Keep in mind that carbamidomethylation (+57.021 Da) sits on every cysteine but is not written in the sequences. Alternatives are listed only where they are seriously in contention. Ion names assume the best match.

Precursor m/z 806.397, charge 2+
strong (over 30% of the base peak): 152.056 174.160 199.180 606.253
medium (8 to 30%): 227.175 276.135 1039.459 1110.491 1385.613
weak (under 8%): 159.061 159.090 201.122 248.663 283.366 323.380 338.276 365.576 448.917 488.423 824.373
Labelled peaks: a2 = 199.180; b2 = 227.175; int. FQ = 276.135; y5 = 606.253; y7 = 824.373; y9 = 1039.459; y10 = 1110.491; y12 = 1385.613
Top hit: LIFQASQAFPCDSK
ID confidence: fairly high, 90%
Modifications: only the fixed ones
Monoisotopic mass: 1610.7763 Da
Explained intensity: 61%
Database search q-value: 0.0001
Source protein: Nuclear exosome regulator NRDE2 (nrde-2, G5EG51)
Organism: Caenorhabditis elegans
Stretches of unproven order: F3-Q4, S6-Q7, A8-F9, P10-K14

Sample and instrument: The sample is from Caenorhabditis elegans. Conditions of this sample: material: whole worm lysate, RNA bait pulldown; time: gravid adult; medium: NGM plates with E. coli HB101. Protease used: trypsin. The peptides were measured on Q Exactive. Where isotope peaks gave a fragment's charge, it was converted to its singly charged m/z.